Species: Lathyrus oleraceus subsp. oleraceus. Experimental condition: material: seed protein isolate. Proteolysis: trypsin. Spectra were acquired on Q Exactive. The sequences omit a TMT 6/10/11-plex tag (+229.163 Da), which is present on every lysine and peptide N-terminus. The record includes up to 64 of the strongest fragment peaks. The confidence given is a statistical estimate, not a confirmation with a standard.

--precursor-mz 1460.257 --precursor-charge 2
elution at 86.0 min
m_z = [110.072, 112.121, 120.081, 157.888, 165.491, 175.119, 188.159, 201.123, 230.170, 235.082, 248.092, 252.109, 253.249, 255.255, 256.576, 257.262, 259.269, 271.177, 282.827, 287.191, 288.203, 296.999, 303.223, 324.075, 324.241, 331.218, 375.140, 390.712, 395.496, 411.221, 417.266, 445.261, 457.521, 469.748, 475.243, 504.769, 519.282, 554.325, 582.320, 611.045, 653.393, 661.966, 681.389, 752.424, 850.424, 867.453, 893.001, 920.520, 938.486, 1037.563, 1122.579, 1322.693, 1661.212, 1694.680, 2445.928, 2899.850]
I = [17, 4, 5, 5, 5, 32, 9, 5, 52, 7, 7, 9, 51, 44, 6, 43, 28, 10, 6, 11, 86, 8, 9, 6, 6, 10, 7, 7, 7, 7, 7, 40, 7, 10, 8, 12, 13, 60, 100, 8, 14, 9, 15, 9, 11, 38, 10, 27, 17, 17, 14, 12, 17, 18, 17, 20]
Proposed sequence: TNHVADAVLFLASNDSDFVTGLDLR (confidence 0.99)
Modified residues: only the fixed ones | Molecular formula: C126[13C]4H204N33[15N]O42 | Calculated mass: 2918.4977 Da | Bond coverage: 12 of 24 | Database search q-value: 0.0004
What each peak is: imm. H = 110.072; imm. F = 120.081; y1 = 175.119; int VT = 201.123; intact tag = 230.170; int NH = 252.109; y2-NH3 = 271.177; y2 = 288.203; a1 = 303.223; b1 = 331.218; a2 = 417.266; b2 = 445.261; a3 = 554.325; b3 = 582.320; a4 = 653.393; b4 = 681.389; b5 = 752.424; b6-NH3 = 850.424; b6 = 867.453; y8 = 920.520; b7 = 938.486; b8 = 1037.563; y10 = 1122.579